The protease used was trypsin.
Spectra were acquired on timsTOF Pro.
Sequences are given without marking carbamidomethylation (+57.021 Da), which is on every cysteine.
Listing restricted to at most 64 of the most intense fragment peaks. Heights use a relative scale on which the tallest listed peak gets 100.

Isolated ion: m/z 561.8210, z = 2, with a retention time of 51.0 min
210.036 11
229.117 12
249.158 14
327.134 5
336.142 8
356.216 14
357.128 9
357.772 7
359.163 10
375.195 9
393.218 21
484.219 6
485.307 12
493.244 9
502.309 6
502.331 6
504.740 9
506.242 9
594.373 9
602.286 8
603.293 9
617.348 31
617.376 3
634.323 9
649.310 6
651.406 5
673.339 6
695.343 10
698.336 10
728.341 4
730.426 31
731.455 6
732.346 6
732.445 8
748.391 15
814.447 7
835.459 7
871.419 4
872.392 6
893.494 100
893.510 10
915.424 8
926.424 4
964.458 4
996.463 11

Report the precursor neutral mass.
Applying (m/z − 1.00728) × 2 yields 1121.627 Da.

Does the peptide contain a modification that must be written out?
No modification to report.

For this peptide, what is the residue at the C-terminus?
K (lysine).

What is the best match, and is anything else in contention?
TKYIDELLK
Match confidence: very high, 99%

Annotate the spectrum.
{"893.494": "y7", "617.348": "y5", "730.426": "y6", "393.218": "b3", "356.216": "internal-ELL", "732.346": "b6-H2O", "502.331": "y4"}

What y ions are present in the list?
y4, y5, y6 and y7.

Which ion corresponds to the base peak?
The annotation at m/z 893.494 is y7, which stands for the last 7 residues (YIDELLK), charge 1+.